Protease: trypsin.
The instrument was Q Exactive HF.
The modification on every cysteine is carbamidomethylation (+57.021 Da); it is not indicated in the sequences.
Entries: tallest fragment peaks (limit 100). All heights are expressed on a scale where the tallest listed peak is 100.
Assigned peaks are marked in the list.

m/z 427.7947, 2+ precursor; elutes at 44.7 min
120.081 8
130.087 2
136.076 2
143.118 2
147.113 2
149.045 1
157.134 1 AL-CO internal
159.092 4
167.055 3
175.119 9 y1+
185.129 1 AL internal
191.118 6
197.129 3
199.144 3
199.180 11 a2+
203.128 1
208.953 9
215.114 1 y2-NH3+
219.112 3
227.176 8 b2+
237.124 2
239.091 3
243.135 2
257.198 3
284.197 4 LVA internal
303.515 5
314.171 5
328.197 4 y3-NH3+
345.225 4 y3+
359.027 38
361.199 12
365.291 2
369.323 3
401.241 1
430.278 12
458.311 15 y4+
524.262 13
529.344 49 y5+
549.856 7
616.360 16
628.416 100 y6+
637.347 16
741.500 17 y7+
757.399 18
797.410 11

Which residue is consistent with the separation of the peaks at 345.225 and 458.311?
Gap: 113.086 | Match: leucine or isoleucine (L/I) | Residue mass: 113.084

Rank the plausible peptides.
ILVALIGR
Confidence: 0.98

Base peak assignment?
m/z 628.416 is labelled y6+, which refers to the last 6 residues (VALIGR), charge 1+.